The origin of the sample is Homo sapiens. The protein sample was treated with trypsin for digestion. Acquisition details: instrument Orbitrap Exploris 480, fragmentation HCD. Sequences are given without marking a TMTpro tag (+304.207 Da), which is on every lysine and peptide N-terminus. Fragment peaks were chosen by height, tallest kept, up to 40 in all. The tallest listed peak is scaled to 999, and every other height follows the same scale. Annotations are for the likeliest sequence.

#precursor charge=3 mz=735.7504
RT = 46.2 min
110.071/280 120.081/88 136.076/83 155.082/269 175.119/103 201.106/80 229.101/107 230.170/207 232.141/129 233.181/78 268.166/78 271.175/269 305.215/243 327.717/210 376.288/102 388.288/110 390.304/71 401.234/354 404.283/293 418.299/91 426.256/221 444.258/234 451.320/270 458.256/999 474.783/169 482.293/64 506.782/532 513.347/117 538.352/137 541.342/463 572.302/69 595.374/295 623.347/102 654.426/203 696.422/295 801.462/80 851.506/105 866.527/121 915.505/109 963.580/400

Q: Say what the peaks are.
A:
y1 +K: 451.320
y2 +S: 538.352
y3 +G: 595.374
y4 +T: 696.422
y6 +GL: 866.527
y7 +P: 963.580
y7 2+: 482.293
b1 +V: 404.283
b2 +H: 541.342
b2 2+: 271.175
b3 +L: 654.426
b3 2+: 327.717
b4 +M[Oxidation]: 801.462
b4 2+: 401.234
b5 +N: 915.505
b5 2+: 458.256
b6 2+ +P: 506.782
b7 2+ +M: 572.302
b5-CH4SO: 851.506
a1: 376.288
a2: 513.347
int. PG: 155.082
int. PM-CO: 201.106
int. PM: 229.101
int. PGL: 268.166
immonium H: 110.071
cleaved tag: 305.215

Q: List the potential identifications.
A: VHLM[Oxidation]NPMVPGLTGSK (prob. 99%)

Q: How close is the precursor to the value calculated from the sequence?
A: Computed m/z 735.7508, giving -0.6 ppm error.